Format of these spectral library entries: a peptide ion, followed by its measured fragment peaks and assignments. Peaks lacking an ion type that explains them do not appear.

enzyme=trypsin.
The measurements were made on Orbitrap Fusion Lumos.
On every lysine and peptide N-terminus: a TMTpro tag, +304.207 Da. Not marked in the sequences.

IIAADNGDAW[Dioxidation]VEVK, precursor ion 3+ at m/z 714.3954
- (305.214, 10) intact tag
- (390.303, 9) a1
- (418.298, 37) b1
- (451.319, 100) y1
- (531.382, 41) b2
- (550.388, 50) y2
- (602.419, 54) b3
- (673.456, 47) b4
- (679.430, 64) y3
- (778.498, 19) y4
- (788.482, 30) b5
- (902.524, 11) b6
- (959.546, 6) b7
- (1074.572, 22) b8
- (1145.611, 22) b9
- (1363.679, 6) b10
ID confidence: 90%

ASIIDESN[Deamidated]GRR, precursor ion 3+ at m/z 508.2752
- (175.119, 46) y1
- (194.624, 92) y3++
- (243.624, 12) y4-NH3++
- (252.137, 37) y4++
- (295.653, 38) y5++
- (305.214, 13) intact tag
- (351.170, 17) y6-H2O++
- (360.175, 58) y6++
- (371.214, 17) y3-NH3
- (376.251, 30) b1
- (388.241, 37) y3
- (445.271, 12) b2-H2O
- (463.283, 100) b2
- (485.256, 20) y4-H2O
- (486.239, 13) y4-NH3
- (548.371, 22) a3
- (558.357, 18) b3-H2O
- (572.290, 15) y5-H2O
- (573.275, 14) y5-NH3
- (576.367, 92) b3
- (701.331, 15) y6-H2O
- (702.318, 17) y6-NH3
- (804.478, 39) b5
- (816.362, 16) y7-H2O
- (817.344, 25) y7-NH3
- (929.440, 12) y8-H2O
- (930.427, 14) y8-NH3
ID confidence: 99%

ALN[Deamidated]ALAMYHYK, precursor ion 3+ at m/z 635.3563
- (305.213, 32) intact tag
- (376.223, 24) y3++
- (376.250, 20) b1
- (451.320, 100) y1
- (489.333, 26) b2
- (587.339, 20) b3-NH3
- (604.368, 56) b3
- (614.382, 88) y2
- (675.399, 62) b4
- (751.440, 37) y3
- (788.479, 29) b5
- (859.519, 54) b6
- (914.498, 14) y4
- (990.559, 31) b7
- (1153.623, 19) b8
ID confidence: 99%